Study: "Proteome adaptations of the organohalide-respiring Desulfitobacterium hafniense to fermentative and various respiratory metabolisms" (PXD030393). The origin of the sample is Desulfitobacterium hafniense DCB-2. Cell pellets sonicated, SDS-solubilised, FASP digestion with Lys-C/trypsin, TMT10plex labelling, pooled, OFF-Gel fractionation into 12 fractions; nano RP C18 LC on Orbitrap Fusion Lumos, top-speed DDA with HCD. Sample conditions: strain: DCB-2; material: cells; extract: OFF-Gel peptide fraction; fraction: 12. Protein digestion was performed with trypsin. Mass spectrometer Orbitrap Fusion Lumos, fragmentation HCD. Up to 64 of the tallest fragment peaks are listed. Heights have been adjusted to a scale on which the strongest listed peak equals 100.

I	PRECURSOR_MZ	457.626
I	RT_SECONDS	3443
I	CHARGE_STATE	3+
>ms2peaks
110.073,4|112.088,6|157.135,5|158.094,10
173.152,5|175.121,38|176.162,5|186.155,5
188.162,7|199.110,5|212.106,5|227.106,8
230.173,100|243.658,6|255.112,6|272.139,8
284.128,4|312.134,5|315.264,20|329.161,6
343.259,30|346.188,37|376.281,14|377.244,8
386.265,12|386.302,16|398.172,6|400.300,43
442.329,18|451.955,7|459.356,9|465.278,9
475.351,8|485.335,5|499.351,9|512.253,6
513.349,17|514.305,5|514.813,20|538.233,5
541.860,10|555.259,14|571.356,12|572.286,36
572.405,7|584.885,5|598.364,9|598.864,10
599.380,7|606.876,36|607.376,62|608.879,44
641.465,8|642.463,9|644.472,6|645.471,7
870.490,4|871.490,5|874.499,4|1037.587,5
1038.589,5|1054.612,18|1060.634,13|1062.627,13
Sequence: (tmt)-IVK(tmt)PEGNR, probability 99%
PTMs: a TMT 6/10/11-plex tag on the N-terminus and a TMT 6/10/11-plex tag on K3 | Calculated mass: 1369.8447 Da | Matched intensity: 49% | Bonds covered: 6 of 7 | Protein's organism: Desulfitobacterium hafniense | Residues the ladder does not order: P4-E5
Peak identities:
112.088: immonium R-NH3
158.094: y1-NH3
175.121: y1
230.173: whole tag
272.139: y2-NH3
284.128: PEG internal
315.264: a1
329.161: y3-NH3
343.259: b1
346.188: y3
398.172: PEGN internal
400.300: b3++
442.329: b2
451.955: precursor-NH3+++
465.278: y6++
513.349: b5++
514.813: y7++
541.860: b6++
555.259: y5-NH3
572.286: y5